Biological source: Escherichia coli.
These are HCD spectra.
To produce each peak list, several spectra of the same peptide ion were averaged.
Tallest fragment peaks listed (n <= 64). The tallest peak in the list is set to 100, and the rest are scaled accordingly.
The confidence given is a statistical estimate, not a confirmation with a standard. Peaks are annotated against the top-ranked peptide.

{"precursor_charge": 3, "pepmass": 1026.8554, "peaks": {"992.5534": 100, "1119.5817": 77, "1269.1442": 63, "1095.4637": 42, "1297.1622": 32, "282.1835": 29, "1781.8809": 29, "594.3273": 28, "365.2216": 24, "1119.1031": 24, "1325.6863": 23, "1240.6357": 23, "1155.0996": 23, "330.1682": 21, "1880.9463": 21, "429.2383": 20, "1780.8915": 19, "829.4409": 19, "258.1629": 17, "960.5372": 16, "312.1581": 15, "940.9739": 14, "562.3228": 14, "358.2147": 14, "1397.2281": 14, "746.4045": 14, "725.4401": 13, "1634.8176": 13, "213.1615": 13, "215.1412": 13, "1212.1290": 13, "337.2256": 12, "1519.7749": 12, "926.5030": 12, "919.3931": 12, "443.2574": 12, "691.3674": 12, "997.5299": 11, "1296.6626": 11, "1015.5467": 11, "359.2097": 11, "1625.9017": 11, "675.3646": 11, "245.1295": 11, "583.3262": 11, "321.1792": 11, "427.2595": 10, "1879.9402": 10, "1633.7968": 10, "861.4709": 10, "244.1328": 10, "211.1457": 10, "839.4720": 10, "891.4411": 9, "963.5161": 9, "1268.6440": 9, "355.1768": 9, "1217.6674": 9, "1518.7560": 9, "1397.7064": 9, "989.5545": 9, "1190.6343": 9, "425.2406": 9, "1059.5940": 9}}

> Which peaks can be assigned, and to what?
321.18 [y3], 562.32 [y6], 691.37 [y7], 861.47 [y9], 989.55 [y10], 1217.67 [y12], 1518.76 [y15], 1633.80 [y16], 1780.89 [y17], 1879.94 [y18], 1119.10 [y21^2], 1212.13 [y23^2], 1240.64 [y24^2], 1269.14 [y25^2], 1325.69 [y26^2], 429.24 [b4], 282.18 [b3-H2O], 312.16 [internal SLE-H2O], 330.17 [internal SLE], 358.21 [internal PFI], 443.26 [internal SLEL], 1519.77 [y15 13C], 1634.82 [y16 13C], 1781.88 [y17 13C], 1880.95 [y18 13C]

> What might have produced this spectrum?
* VSLELGGN(deam)APFIVFDDADLDKAVEGALSSK | almost certain

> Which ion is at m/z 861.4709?
What appears at m/z 861.4709 is y9, namely the last 9 residues (AVEGALSSK), charge 1+.

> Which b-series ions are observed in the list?
b4.

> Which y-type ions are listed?
y3, y6, y7, y9, y10, y12, y15, y16, y17, y18, y21, y23, y24, y25 and y26.